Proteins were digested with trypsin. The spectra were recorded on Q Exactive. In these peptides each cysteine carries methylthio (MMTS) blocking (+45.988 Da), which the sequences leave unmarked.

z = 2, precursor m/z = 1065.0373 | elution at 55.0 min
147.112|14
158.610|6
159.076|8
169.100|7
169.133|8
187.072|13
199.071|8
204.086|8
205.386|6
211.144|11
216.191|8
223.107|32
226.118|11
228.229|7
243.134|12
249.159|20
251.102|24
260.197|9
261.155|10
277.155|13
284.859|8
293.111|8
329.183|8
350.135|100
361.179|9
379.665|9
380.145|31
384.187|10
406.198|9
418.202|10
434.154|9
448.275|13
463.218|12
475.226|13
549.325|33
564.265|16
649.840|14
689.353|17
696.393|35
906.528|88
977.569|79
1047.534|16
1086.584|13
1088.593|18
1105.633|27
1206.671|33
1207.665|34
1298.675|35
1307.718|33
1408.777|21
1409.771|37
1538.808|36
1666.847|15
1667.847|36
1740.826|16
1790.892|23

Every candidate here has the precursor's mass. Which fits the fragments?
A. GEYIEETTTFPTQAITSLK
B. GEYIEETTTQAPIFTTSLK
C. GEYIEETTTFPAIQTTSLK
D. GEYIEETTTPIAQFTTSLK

Best fit: B

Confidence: 0.99
Interpreted peaks: 147.112 (y1), 260.197 (y2), 448.275 (y4), 549.325 (y5), 696.393 (y6), 906.528 (y8), 977.569 (y9), 1105.633 (y10), 1206.671 (y11), 1307.718 (y12), 1408.777 (y13), 1666.847 (y15), 187.072 (b2), 350.135 (b3), 463.218 (b4), 1088.593 (y10-NH3), 159.076 (a2), 211.144 (int PI), 243.134 (int IE), 249.159 (int YI-CO), 277.155 (int YI), 293.111 (int EY), 406.198 (int EYI), 1207.665 (y11+i)